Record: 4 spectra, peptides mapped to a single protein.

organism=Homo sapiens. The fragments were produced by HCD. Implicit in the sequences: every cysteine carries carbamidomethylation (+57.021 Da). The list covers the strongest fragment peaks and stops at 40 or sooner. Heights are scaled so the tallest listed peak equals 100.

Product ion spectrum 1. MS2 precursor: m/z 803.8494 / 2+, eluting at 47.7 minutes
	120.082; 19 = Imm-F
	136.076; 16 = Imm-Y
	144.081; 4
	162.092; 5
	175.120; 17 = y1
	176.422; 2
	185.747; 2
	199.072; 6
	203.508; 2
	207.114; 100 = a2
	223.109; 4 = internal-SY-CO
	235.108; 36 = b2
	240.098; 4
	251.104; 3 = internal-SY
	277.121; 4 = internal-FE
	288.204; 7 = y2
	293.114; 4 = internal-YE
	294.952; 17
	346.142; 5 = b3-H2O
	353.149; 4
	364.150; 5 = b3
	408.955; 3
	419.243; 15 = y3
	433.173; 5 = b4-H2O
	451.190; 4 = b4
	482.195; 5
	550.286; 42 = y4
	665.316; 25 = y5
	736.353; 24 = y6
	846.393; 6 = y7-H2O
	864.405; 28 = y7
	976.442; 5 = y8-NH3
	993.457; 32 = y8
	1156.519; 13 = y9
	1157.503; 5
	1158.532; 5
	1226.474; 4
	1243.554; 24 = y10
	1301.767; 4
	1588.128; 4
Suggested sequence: SFESYEQADMMLR
Estimated confidence: 99%

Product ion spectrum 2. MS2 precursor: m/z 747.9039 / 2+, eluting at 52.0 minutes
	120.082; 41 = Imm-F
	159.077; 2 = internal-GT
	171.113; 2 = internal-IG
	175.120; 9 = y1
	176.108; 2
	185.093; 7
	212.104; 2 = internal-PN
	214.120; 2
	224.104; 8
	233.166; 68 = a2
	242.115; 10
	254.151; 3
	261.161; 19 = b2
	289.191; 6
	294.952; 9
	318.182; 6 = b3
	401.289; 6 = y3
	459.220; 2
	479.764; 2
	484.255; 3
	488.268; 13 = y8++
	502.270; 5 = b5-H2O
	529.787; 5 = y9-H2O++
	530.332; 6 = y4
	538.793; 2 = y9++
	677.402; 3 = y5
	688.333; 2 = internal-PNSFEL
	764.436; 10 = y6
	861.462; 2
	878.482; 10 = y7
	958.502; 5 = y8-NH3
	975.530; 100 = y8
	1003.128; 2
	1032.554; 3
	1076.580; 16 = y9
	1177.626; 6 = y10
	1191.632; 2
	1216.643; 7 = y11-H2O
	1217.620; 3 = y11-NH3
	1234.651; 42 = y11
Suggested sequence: FIGTTPNSFELIR
Estimated confidence: 99%

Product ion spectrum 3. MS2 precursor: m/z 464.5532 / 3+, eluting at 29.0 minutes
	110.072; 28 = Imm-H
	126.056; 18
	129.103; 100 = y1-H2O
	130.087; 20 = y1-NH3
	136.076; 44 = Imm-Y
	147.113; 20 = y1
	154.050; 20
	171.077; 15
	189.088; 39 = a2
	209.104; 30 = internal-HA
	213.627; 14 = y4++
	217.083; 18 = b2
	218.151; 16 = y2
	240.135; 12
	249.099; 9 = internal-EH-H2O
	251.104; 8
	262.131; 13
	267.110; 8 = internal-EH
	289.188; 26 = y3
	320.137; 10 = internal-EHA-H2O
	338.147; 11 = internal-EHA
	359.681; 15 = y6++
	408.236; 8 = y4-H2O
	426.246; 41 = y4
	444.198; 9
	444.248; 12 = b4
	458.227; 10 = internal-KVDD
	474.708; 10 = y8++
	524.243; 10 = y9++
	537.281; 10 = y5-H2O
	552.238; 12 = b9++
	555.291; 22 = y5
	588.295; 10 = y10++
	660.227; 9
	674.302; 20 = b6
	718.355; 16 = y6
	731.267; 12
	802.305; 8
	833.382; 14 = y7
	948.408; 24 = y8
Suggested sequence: SEKVDDYEHAAK
Estimated confidence: 99%

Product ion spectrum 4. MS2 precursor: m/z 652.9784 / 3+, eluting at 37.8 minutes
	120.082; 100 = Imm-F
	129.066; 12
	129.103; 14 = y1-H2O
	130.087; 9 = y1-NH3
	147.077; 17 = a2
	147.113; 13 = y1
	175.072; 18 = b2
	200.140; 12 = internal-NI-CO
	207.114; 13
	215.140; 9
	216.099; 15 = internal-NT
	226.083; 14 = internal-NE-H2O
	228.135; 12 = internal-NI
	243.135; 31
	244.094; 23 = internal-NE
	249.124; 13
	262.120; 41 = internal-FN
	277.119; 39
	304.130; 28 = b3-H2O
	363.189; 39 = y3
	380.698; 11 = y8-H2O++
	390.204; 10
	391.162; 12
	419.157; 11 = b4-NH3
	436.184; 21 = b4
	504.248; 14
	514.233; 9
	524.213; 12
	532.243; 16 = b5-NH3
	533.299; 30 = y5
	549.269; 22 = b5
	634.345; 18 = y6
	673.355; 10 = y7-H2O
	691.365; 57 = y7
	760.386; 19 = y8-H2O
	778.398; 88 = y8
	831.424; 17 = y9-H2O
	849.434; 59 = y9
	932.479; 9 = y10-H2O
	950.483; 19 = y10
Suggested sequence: SSFNINENTTASGTGLSEK
Estimated confidence: 99%

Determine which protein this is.
mRNA cap guanine-N(7) methyltransferase (RNMT, O43148).

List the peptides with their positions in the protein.
SSFNINENTTASGTGLSEK (28-46), SFESYEQADMMLR (290-302), FIGTTPNSFELIR (314-326), SEKVDDYEHAAK (431-442).

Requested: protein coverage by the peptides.
covered=57; length=476 residues; coverage=12%